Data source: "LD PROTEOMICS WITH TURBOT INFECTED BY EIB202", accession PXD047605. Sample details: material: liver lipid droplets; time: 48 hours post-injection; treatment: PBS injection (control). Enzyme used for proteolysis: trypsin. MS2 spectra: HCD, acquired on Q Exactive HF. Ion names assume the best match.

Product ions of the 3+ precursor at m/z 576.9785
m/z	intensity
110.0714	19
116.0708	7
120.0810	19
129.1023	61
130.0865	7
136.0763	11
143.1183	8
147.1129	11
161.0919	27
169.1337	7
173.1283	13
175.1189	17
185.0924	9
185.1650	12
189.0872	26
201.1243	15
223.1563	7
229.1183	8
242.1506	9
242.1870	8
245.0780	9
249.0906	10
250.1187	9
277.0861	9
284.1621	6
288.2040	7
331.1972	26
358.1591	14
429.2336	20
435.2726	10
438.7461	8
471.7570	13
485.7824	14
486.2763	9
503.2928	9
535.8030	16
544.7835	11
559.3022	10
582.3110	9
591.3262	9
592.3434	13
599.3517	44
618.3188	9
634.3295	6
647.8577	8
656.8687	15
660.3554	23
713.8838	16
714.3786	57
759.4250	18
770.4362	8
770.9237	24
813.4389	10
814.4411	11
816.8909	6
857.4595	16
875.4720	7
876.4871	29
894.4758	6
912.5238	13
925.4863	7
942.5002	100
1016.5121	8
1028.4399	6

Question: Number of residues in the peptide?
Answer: 15 residues in total.

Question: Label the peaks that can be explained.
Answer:
  175.1189 y1+ +R
  503.2928 y4+ +QLS
  618.3188 y5+ +D
  942.5002 y8+ +PQV
  471.7570 y8++
  535.8030 y9++ +K
  592.3434 y10++ +L
  656.8687 y11++ +E
  714.3786 y12++ +N(deam)
  770.9237 y13++ +I
  814.4411 y14++ +S
  189.0872 b2+ +TS
  925.4863 y8-NH3+
  647.8577 y11-H2O++
  284.1621 b3-H2O+
  161.0919 a2+
  358.1591 int. IN(deam)E

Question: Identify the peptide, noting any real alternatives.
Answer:
1) TSIN(deam)ELKPQVDQLSR [95%]

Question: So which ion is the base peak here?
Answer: m/z 942.5002 is due to y8+, that is, the last 8 residues (PQVDQLSR), charge 1+.

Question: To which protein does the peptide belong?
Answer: Fibrinogen beta chain (F2P81_018044, A0A6A4S8Q9), residues 149 to 163; number of other genes with the same peptide: 2.

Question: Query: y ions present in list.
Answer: y1, y4, y5, y8, y9, y10, y11, y12, y13 and y14.